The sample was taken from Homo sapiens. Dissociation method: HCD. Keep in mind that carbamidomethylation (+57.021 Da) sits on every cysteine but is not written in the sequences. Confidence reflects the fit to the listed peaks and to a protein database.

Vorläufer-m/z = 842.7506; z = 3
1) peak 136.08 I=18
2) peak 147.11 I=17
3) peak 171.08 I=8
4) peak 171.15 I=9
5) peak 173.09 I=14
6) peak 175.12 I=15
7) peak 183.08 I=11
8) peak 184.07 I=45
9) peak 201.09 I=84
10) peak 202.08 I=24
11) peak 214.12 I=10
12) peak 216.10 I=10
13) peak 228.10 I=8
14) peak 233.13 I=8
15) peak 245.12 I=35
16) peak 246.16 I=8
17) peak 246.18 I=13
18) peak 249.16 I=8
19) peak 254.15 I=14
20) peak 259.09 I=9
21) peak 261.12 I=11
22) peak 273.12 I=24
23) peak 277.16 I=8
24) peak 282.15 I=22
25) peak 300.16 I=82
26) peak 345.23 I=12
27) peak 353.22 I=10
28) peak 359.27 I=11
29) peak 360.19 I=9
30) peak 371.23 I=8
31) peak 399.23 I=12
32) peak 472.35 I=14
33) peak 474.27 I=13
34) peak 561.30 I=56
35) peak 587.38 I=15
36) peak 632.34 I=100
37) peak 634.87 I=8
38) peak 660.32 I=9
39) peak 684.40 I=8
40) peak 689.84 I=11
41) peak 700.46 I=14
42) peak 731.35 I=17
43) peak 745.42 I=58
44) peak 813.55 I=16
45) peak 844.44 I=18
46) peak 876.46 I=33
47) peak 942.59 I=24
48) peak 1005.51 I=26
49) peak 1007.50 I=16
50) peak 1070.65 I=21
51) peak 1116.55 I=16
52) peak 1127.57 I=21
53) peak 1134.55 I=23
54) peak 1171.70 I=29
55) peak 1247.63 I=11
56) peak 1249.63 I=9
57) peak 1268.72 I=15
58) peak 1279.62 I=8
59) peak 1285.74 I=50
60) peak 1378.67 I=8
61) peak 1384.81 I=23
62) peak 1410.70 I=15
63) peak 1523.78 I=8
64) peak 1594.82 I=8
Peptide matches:
1) GSGAPYVYHAIYLEEMIASEVAR | 0.99
Modified residues: none; Formula: C114H172N28O35S; Source protein: Upstream-binding protein 1 (UBP1, Q9NZI7); Residues: 458-480; Neutral mass: 2525.230 Da; Order not fixed by the main ion series: G1-G3, P5-H9
Annotation:
632.34 y6
300.16 internal EVA
745.42 y7
561.30 y5
184.07 b3-H2O
245.12 a4
876.46 y8
1005.51 y9
273.12 b4
202.08 b3
1134.55 y10
282.15 internal EVA-H2O
1127.57 y19^2+
136.08 imm Y
731.35 internal PYVYHA
1116.55 b11
175.12 y1
1410.70 y12
474.27 y4
345.23 y3
261.12 internal PY
1247.63 y11
216.10 internal SGA
660.32 internal PYVYH
360.19 internal PYV
259.09 internal EE
233.13 internal PY-CO
249.16 internal IY-CO
1279.62 b12
1523.78 y13
246.16 y2
277.16 internal IY
1594.82 y14